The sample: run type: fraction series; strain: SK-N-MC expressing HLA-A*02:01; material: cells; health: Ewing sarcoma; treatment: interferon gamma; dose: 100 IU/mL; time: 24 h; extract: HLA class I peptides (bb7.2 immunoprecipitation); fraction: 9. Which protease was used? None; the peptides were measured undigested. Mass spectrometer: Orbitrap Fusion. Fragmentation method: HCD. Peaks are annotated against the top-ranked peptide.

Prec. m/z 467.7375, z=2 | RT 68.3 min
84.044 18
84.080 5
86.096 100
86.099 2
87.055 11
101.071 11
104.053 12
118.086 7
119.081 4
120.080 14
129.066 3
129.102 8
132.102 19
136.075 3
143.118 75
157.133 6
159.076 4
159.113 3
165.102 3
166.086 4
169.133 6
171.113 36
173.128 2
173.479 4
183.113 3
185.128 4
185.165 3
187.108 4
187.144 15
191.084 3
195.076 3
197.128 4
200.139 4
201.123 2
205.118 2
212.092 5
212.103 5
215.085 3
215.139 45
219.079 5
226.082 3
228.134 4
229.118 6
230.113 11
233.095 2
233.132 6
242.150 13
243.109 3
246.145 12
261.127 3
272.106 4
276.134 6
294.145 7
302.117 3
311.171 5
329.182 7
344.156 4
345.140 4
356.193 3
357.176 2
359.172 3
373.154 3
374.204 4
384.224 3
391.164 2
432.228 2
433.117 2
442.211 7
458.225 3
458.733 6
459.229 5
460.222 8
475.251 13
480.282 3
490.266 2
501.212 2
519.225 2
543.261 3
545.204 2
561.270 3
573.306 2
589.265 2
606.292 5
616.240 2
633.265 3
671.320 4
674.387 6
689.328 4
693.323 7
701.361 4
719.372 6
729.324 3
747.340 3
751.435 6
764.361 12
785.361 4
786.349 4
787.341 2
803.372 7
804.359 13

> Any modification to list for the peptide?
No reportable modification.

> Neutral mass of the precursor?
Applying (m/z − 1.00728) × 2 yields 933.460 Da.

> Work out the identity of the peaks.
immonium L/I (86.096), a2 (143.118), b2 (171.113), y1 (132.102), immonium Q-NH3 (84.044), b3 (242.150), y4 (475.251), y7 (764.361), immonium M (104.053), y2 (246.145), TQ internal (230.113), immonium N (87.055), immonium Q (101.071), b5 (460.222), y6 (693.323), b5-H2O (442.211), b8 (803.372), b4 (329.182), prec-H2O^2+ (458.733), y2-NH3 (229.118), LA-CO internal (157.133), b4-H2O (311.171), SM internal (219.079), TQ-H2O internal (212.103), y5 (606.292), b7 (689.328), b7-H2O (671.320), LA internal (185.128), y2-H2O (228.134), b8-NH3 (786.349), AS internal (159.076), TQN internal (344.156), y3 (374.204), b8-H2O (785.361), y3-H2O (356.193), b6-H2O (543.261), b6 (561.270), SM-CO internal (191.084), y4-NH3 (458.225), QN internal (243.109), y7-NH3 (747.340), MT-H2O internal (215.085), y3-NH3 (357.176), a5 (432.228), MT internal (233.095), ASMT internal (391.164), y5-NH3 (589.265)

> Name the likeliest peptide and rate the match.
GLASMTQNL (near certain, 99%)

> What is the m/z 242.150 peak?
m/z 242.150 is identified as b3, representing the first 3 residues (GLA), charge 1+.

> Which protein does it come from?
Transmembrane protein 161A (TMEM161A, Q9NX61), residues 199 to 207.

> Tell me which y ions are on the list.
y1, y2, y3, y4, y5, y6 and y7.

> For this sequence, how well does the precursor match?
Since the calculated m/z is 467.7368, the error works out to +1.6 ppm.